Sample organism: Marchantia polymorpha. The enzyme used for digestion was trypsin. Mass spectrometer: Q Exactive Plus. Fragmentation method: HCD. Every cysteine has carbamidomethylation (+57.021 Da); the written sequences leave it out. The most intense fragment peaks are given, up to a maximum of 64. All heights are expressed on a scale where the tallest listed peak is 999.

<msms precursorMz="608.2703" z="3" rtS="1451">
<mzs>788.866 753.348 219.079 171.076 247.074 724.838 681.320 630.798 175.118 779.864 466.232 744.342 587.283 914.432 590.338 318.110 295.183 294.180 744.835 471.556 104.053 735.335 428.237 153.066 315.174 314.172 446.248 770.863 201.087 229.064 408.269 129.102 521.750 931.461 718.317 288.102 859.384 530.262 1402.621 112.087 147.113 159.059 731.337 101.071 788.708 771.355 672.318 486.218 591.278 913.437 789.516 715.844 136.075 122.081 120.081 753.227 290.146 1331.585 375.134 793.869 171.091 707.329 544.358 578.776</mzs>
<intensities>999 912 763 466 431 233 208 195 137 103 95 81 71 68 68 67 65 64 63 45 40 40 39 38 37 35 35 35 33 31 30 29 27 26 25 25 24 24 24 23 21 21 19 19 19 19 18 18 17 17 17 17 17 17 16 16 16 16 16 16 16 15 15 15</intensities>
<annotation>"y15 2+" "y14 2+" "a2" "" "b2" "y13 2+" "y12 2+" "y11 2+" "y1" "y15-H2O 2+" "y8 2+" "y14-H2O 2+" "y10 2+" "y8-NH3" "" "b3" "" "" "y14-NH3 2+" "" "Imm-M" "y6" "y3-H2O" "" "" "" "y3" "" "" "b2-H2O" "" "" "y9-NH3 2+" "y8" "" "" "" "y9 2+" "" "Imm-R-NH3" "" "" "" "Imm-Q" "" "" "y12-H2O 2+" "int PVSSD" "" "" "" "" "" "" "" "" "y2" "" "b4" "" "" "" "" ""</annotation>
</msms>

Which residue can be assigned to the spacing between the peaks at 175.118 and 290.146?
gap=115.028; residue=aspartate (D); residue mass=115.027

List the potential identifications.
DMAGSTSNQPVSSDRDR
ID confidence: 99%

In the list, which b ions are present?
b2, b3 and b4.